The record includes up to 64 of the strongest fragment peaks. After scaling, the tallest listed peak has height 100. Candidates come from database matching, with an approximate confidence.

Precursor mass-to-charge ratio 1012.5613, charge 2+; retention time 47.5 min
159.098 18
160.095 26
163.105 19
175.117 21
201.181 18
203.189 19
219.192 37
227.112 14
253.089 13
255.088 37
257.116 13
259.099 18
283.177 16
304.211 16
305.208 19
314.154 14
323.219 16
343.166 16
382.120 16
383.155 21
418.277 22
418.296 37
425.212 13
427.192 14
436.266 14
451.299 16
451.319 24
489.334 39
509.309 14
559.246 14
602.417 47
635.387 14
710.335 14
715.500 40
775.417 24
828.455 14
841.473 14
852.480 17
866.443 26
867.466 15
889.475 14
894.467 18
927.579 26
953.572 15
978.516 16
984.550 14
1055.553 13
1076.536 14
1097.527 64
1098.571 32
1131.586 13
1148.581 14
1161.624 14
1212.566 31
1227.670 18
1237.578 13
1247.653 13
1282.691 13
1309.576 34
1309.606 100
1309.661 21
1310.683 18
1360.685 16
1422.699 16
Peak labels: 175.117 y1, 418.296 b1, 489.334 b2, 602.417 b3, 715.500 b4, 927.579 b6, 1097.527 y10, 1212.566 y11, 1309.606 y12, 1422.699 y13
Assignment: (itraq8)-LALLPN(deam)GSPSGLFYNR
Confidence: highly likely
Modified residues: an iTRAQ 8-plex tag on the N-terminus and deamidation on N6
Formula: C86[13C]7H146N23[15N]O26
Monoisotopic mass: 2023.1045 Da
Precursor mass error: +1.7 ppm
Intensity explained: 31%
Bond coverage: 7 of 15
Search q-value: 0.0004
Neutral mass: 2023.108 Da
Order not fixed by the main ion series: G7-N15

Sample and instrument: Taxon: Arachis hypogaea. Sample details: run type: fraction series; material: shell; extract: high-pH reversed-phase peptide fraction; itraq channels: mixed treatment conditions. Digestion of the proteins employed trypsin. Measured on TripleTOF 5600.